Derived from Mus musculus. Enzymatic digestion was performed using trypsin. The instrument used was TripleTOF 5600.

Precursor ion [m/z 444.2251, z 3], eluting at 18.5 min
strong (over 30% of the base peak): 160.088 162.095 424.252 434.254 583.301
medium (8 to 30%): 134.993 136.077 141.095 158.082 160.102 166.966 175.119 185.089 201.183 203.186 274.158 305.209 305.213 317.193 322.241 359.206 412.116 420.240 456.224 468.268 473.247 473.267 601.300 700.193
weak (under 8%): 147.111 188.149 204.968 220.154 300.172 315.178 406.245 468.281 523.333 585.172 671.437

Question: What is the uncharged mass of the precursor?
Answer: Take the m/z, subtract 1.00728, multiply what remains by 3, and you get 1329.653 Da.

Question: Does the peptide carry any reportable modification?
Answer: Yes, record an iTRAQ 8-plex tag on the N-terminus.

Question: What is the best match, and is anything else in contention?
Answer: [iTRAQ8plex]-YDFQNPSR - near certain

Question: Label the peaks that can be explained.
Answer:
136.08 Imm-Y
175.12 y1
305.21 intact tag
359.21 y3
456.22 y4-NH3
468.28 b1
473.25 y4
583.30 b2
601.30 y5